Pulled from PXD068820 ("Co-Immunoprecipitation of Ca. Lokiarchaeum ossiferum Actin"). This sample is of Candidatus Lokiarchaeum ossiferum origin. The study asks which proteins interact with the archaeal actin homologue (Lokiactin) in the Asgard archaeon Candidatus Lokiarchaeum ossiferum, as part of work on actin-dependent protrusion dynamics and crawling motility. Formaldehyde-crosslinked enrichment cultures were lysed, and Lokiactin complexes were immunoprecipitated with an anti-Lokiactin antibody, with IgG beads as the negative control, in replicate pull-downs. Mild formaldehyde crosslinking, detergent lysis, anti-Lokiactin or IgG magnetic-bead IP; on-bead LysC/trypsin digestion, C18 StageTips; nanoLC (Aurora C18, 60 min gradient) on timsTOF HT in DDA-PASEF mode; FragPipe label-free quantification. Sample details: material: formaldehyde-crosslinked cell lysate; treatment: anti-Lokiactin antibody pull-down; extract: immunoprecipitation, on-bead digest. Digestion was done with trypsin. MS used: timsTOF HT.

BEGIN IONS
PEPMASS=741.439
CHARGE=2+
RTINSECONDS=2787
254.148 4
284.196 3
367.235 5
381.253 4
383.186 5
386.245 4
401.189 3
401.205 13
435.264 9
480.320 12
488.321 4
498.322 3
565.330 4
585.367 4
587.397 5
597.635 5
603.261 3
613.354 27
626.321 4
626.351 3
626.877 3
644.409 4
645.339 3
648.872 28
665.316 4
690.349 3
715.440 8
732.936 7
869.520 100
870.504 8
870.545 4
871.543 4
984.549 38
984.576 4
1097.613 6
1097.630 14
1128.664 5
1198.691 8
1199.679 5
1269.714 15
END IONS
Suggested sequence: IVATLDPGAGVVITR (prob. 0.99)
Modified residues: none; Theoretical neutral mass: 1480.8613 Da; Share of listed intensity explained: 71%; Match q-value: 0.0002
Fragment matches:
* 284.20 = b3
* 367.24 = b4-H2O
* 401.21 = internal ATLD
* 435.26 = y9 2+
* 480.32 = b5-H2O
* 488.32 = y4
* 498.32 = b5
* 587.40 = y5
* 613.35 = b6
* 626.35 = y13-H2O 2+
* 644.41 = y6
* 715.44 = y7
* 732.94 = precursor-NH3 2+
* 869.52 = y9
* 984.55 = y10
* 1097.63 = y11
* 1198.69 = y12
* 1269.71 = y13